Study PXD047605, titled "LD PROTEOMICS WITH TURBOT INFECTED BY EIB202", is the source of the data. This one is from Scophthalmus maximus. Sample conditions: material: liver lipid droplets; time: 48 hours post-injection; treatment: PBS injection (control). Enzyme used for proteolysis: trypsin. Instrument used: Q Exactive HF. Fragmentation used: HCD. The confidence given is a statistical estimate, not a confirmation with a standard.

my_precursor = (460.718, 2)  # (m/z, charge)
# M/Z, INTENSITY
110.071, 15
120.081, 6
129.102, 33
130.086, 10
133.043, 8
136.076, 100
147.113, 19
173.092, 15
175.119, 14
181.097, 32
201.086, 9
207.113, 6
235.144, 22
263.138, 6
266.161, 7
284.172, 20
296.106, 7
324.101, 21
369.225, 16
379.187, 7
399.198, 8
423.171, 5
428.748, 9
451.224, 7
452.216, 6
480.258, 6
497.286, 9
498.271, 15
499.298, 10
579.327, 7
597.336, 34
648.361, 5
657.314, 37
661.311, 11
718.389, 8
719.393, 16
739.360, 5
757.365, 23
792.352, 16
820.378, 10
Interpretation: YC[Carbamidomethyl]VVDHK (0.99)
Modifications: carbamidomethylation on C2; Theoretical neutral mass: 919.4222 Da; Explained intensity: 57%; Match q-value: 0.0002; Order taken from the database: none
Ions assigned: 110.071 immonium H, 129.102 y1-H2O, 130.086 y1-NH3, 133.043 immonium C(cam), 136.076 immonium Y, 147.113 y1, 266.161 y2-H2O, 284.172 y2, 296.106 a2, 324.101 b2, 379.187 y6++, 399.198 y3, 423.171 b3, 480.258 y4-H2O, 498.271 y4, 579.327 y5-H2O, 597.336 y5, 739.360 y6-H2O, 757.365 y6